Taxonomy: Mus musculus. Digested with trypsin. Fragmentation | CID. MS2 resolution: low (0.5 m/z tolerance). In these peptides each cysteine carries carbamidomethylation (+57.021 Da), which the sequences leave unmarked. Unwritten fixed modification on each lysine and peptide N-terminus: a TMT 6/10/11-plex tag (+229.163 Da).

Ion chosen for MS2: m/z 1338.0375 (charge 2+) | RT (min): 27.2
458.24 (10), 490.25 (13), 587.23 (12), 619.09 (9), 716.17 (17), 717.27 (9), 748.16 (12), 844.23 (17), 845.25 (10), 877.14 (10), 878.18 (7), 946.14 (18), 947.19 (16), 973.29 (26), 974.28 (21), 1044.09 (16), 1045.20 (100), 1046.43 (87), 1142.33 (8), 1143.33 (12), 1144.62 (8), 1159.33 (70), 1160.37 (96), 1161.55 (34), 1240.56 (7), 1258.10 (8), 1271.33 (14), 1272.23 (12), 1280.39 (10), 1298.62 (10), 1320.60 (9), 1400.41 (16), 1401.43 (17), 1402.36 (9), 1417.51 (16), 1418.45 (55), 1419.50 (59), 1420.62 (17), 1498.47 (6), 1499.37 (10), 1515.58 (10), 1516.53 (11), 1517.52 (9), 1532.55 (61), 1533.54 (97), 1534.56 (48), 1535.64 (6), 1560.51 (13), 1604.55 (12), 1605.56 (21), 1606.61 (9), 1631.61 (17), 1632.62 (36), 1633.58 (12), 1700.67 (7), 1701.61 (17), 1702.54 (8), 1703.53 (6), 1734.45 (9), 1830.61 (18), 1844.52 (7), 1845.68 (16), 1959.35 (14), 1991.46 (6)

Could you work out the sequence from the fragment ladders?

The precursor has m/z 1338.0375 and charge 2+, which gives a neutral mass of 2674.060 Da.

From a start of water plus a proton (19.018), the y ions read from the C-terminal end:
y? 490.25: +471.23 = a gap that fits K(+229.16) + N (order open)
y? 619.09: +128.84 = E
y? 748.16: +129.07 = E
y? 877.14: +128.98 = E
y? 1044.09: +166.95 = a gap, left open
y? 1143.33: +99.24 = V
y? 1258.10: +114.77 = D
y? 1516.53: +258.43 = a mass that would fit E + E
y? 1959.35: +442.82 = a gap, left open
Delta mass, final y ion to intact peptide (MH+): 715.72 = a gap that fits E + K(+229.16), after taking off the terminal +229.16 (order open)

Stepping through the b ions from the N-terminus, beginning from a proton (1.007):
b2 458.24: +457.23 = a gap that fits D + L/I, or E + V, or M + P, or N + N, after taking off the terminal +229.16 (order open)
b3 587.23: +128.99 = E
b4 716.17: +128.94 = E
b5 844.23: +128.06 = Q
b6 973.29: +129.06 = E
b? 1159.33: +186.04 = a gap that fits W, or A + D, or E + G, or S + V (order open)
b? 1417.51: +258.18 = a mass that would fit E + E
b? 1532.55: +115.04 = D
b? 1631.61: +99.06 = V

Together the steps give [457.23]EEQE[186.04][258.18]DV[166.95]EEE[471.23], with each open stretch written as its mass.

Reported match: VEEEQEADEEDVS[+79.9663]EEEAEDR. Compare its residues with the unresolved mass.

457.23 Da is [+229.1629]-VE, whose residues add up to 457.274.
186.04 Da is AD, whose residues add up to 186.064.
258.18 Da is EE, whose residues add up to 258.085.
166.95 Da is S[+79.9663], whose residues add up to 166.998.
471.23 Da is AEDR, whose residues add up to 471.208.
Total: 2674.049 Da calculated, 2674.060 Da from the precursor.

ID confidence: 0.99
Peak labels:
1045.20 → y9-98 or y17^2+
1533.54 → y13-98
1160.37 → y10-98
1159.33 → b8
1532.55 → b11
1419.50 → y12-98 13C
1418.45 → y12-98
1534.56 → y13-98 13C
1161.55 → y10-98 13C
973.29 → b6
946.14 → y8-98
1631.61 → b12
716.17 → b4
844.23 → b5
1401.43 → b10-17 13C
1400.41 → b10-17
1417.51 → b10
1044.09 → y8
1271.33 → b9-17
1959.35 → y16
490.25 → y4
748.16 → y6
1143.33 → y9
1272.23 → b9-17 13C
587.23 → b3
1604.55 → y14-98
1516.53 → y12
877.14 → y7
458.24 → b2
1515.58 → b11-17
1499.37 → y12-17
845.25 → b5 13C
717.27 → b4 13C
1517.52 → y12 13C
619.09 → y5
1142.33 → b8-17
1258.10 → y10
878.18 → y7 13C
1700.67 → b13-98
1498.47 → y12-18